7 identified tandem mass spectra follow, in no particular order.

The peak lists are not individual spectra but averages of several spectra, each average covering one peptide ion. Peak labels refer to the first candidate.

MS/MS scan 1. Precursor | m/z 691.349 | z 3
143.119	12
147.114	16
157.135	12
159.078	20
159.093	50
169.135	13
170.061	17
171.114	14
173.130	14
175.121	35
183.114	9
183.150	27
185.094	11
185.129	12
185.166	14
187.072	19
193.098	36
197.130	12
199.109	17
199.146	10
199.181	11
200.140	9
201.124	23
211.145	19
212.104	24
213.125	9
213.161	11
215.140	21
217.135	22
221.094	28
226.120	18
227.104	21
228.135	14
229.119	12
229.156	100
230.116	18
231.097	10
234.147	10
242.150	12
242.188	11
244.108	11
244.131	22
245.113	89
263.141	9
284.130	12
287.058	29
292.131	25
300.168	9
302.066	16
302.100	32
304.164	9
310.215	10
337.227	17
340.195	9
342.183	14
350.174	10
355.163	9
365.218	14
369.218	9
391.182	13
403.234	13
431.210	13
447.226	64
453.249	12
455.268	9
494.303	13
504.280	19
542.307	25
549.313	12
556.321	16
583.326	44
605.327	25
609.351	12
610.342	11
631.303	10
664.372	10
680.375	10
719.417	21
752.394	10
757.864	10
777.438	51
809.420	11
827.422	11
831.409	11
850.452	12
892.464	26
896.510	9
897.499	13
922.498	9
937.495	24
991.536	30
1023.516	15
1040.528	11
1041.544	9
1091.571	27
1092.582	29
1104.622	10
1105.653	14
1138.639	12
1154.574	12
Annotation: 147.114 y1, 159.093 immonium W, 193.098 a2, 221.094 b2, 234.147 y2, 292.131 b3, 494.303 y4, 680.375 y5, 777.438 y6, 892.464 y7, 991.536 y8, 1104.622 y9
Potential peptides: {"GYAVMANGGFLVDPWFISK": "99%"}
Intensity explained: 17% | Bond coverage: 10 of 18 | Protein match: Penicillin-binding protein 1A (mrcA, P02918)

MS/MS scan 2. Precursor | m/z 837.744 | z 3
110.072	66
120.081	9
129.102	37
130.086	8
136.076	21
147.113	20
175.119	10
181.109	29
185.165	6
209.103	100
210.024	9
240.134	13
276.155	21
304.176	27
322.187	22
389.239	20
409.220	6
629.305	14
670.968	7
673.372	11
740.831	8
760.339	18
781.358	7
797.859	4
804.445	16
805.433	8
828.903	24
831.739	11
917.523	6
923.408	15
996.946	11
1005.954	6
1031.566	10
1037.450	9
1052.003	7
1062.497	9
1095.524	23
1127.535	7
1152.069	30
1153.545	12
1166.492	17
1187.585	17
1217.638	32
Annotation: 110.072 immonium H, 129.102 y1-H2O, 130.086 y1-NH3, 136.076 immonium Y, 147.113 y1, 181.109 a2, 209.103 b2, 276.155 y2, 304.176 b3-H2O, 322.187 b3, 389.239 y3, 409.220 b4, 629.305 b6, 673.372 y12++, 740.831 b13++, 760.339 b7, 804.445 y7, 831.739 parent-H2O+++, 917.523 y8, 923.408 b8, 996.946 b18-NH3++, 1031.566 y9, 1037.450 b9, 1052.003 y18++, 1095.524 y19++, 1152.069 y20++, 1166.492 b10, 1187.585 y21++, 1217.638 y11
Potential peptides: {"HAISGYMYNEKGENLSNTLIEK": "99%"}
Intensity explained: 83% | Bond coverage: 16 of 21 | Protein match: Thiol:disulfide interchange protein DsbG (dsbG, P77202)

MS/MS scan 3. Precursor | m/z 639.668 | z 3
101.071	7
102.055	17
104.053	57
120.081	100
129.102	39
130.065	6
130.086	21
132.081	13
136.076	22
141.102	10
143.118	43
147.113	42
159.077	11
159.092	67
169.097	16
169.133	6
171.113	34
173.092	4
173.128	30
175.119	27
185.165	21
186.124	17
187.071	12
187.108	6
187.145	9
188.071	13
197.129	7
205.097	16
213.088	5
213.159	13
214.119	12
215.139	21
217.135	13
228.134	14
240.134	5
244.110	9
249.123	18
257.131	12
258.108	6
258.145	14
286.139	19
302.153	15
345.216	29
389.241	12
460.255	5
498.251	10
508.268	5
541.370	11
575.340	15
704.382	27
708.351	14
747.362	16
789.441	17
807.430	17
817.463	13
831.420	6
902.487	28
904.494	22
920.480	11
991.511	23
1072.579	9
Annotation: 102.055 immonium E, 104.053 immonium M, 129.102 y1-H2O, 130.065 y2-NH3++, 130.086 y1-NH3, 143.118 a2, 147.113 y1, 171.113 b2, 258.145 y2-H2O, 302.153 b3, 389.241 y3, 498.251 int. PASIE, 575.340 y5, 704.382 y6, 817.463 y7, 904.494 y8, 1072.579 y10
Potential peptides: {"GLMLN(deam)VTDPASIESVLEK": "99%"}
Intensity explained: 35% | Bond coverage: 9 of 17 | Protein match: 3-oxoacyl-[acyl-carrier-protein] reductase FabG (fabG, P0AEK2)

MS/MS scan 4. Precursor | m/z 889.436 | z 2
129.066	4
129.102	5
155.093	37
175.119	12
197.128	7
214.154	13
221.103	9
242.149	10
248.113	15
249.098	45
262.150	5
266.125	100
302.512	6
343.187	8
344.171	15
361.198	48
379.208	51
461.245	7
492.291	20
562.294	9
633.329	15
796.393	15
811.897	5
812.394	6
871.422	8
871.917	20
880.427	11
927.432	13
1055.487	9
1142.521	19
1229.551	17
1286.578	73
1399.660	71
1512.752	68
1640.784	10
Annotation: 175.119 y1, 214.154 int. QI-CO, 242.149 int. QI, 248.113 b2-H2O, 249.098 b2-NH3, 262.150 y2, 266.125 b2, 361.198 b3-H2O, 379.208 b3, 461.245 y4, 492.291 b4, 562.294 y5, 633.329 y6, 796.393 y7, 811.897 y15-H2O++, 812.394 y15-NH3++, 880.427 parent-H2O++, 927.432 y8, 1055.487 y9, 1142.521 y10, 1229.551 y11, 1286.578 y12, 1399.660 y13, 1512.752 y14, 1640.784 y15
Potential peptides: {"HQIIGSSQMYATAQSR": "99%"}
Intensity explained: 85% | Bond coverage: 14 of 15 | Protein match: UPF0339 protein YegP (yegP, P76402)

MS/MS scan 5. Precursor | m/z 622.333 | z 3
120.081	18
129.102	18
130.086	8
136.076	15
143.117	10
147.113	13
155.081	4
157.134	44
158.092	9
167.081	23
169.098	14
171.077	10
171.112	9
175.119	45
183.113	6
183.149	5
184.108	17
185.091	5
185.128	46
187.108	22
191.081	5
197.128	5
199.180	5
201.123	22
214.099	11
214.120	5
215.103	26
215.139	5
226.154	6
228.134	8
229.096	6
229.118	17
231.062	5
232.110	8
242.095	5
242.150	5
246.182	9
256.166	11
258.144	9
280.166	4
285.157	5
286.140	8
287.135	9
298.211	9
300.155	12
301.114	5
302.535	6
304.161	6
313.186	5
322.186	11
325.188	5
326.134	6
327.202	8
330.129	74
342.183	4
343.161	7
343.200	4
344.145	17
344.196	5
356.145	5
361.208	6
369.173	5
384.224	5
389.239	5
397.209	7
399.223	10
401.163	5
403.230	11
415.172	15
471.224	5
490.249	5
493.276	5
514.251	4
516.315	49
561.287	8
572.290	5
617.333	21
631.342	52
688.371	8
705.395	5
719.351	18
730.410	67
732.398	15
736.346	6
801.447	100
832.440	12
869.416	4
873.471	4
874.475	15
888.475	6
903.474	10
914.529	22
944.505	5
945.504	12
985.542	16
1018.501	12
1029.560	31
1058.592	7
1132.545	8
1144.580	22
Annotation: 129.102 y1-H2O, 130.086 y1-NH3, 147.113 y1, 158.092 a2, 258.144 y2-H2O, 285.157 b3, 389.239 y3, 471.224 b5, 493.276 y9++, 617.333 y5, 688.371 y6, 801.447 y7, 888.475 y8, 985.542 y9
Potential peptides: {"GQVADQAPLPSLAPMLEK": "99%"}
Intensity explained: 17% | Bond coverage: 9 of 17 | Protein match: Periplasmic pH-dependent serine endoprotease DegQ (degQ, P39099)

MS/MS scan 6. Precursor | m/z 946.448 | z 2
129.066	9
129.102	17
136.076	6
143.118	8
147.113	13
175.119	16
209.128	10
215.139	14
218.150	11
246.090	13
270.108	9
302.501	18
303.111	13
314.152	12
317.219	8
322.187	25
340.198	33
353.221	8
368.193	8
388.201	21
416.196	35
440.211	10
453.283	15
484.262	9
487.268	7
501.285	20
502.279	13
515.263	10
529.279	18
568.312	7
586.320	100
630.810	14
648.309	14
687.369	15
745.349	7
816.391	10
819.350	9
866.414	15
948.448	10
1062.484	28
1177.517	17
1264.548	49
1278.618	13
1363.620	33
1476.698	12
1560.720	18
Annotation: 129.102 y1-H2O, 143.118 a2, 147.113 y1, 218.150 y2, 246.090 int. GGM, 270.108 int. PGD, 317.219 y3, 388.201 a5, 416.196 b5, 440.211 int. PGDVA, 501.285 a6, 529.279 b6, 568.312 y6-H2O, 586.320 y6, 687.369 y7, 948.448 y9, 1062.484 y11, 1177.517 y12, 1264.548 y13, 1363.620 y14, 1476.698 y15
Potential peptides: {"GLGGMIVSDGGC(cam)TTPGDVAK": "99%"}
Intensity explained: 58% | Bond coverage: 11 of 19 | Protein match: GMP reductase (guaC, P60560)

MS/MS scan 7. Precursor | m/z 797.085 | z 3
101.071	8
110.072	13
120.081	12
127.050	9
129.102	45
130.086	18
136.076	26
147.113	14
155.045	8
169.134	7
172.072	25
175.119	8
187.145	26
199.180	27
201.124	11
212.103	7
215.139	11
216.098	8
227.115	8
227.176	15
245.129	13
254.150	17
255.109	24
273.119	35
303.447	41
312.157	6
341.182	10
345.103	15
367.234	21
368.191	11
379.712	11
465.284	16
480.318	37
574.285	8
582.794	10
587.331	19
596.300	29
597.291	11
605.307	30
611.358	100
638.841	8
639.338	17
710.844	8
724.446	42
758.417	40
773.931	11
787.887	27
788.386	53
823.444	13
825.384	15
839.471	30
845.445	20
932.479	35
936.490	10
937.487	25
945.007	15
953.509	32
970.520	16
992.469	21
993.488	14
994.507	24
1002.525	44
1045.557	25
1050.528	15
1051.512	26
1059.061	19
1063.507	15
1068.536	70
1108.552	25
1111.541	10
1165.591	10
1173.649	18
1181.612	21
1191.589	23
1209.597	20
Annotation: 155.045 b2-NH3, 172.072 b2, 175.119 y1, 245.129 a3, 255.109 b3-H2O, 273.119 b3, 345.103 int. DND, 368.191 b4-H2O, 379.712 y7++, 587.331 y11++, 758.417 y7, 773.931 y14++, 825.384 b8-H2O, 845.445 y8, 932.479 y9, 936.490 y17-NH3++, 945.007 y17++, 970.520 y18-CH4SO++, 1002.525 y18++, 1045.557 y10, 1059.061 y19++, 1173.649 y11
Potential peptides: {"GNTLDNDIM(ox)LIKLSSPATLNSR": "99%"}
Intensity explained: 28% | Bond coverage: 11 of 21

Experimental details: Species sampled: Escherichia coli. MS/MS fragmentation: HCD.